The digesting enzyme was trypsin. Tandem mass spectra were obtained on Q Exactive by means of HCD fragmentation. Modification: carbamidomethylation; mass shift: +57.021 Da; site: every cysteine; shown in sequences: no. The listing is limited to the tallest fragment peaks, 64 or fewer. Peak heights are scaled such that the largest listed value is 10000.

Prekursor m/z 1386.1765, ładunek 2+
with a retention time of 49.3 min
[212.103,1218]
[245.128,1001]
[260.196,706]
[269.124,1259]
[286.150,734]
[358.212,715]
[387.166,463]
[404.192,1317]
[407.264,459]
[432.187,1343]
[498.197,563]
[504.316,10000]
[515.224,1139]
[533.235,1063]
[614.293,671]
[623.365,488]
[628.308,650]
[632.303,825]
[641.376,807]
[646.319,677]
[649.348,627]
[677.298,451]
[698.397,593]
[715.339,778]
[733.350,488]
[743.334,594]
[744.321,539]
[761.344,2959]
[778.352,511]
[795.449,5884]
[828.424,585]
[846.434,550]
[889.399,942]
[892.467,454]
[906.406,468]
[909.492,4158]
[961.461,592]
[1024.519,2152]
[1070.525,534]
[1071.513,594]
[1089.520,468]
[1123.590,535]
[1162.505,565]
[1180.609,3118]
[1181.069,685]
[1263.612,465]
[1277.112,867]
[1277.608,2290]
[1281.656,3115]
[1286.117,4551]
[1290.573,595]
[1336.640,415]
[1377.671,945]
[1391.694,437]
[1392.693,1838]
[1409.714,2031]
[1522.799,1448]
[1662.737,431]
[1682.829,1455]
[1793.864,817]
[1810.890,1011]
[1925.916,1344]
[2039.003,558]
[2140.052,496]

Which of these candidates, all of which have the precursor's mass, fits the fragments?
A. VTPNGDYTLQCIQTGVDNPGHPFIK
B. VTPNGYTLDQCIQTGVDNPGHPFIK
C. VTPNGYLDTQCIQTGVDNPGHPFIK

B
b and y ions with a match: 19 for A, 26 for B and 22 for C.

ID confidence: 99%
Peak labels:
mz,ion
504.316,y(4)
795.449,y(7)
1286.117,y(23)^2
909.492,y(8)
1180.609,y(11)
1281.656,y(12)
1277.608,y(23)-NH3^2
1024.519,y(9)
1409.714,y(13)
1392.693,y(13)-NH3
1682.829,y(15)
1522.799,y(14)
1925.916,y(17)
432.187,PNGY internal
269.124,PNG internal
212.103,PN internal
533.235,PNGYT internal
1810.890,y(16)
245.128,PF internal
1377.671,parent-NH3^2
1277.112,y(23)-H2O^2
632.303,b(6)
1793.864,y(16)-NH3
641.376,y(5)
715.339,b(7)-H2O
358.212,PFI internal
260.196,y(2)
646.319,PNGYTL internal
614.293,b(6)-H2O
649.348,PGHPFI internal
1071.513,b(10)-H2O
698.397,y(6)
961.461,b(9)
828.424,b(8)-H2O
2039.003,y(18)
846.434,b(8)
1123.590,y(10)
1070.525,y(19)^2
2140.052,y(19)
733.350,b(7)
1089.520,b(10)
407.264,y(3)
892.467,y(8)-NH3
1391.694,y(13)-H2O
1336.640,y(24)^2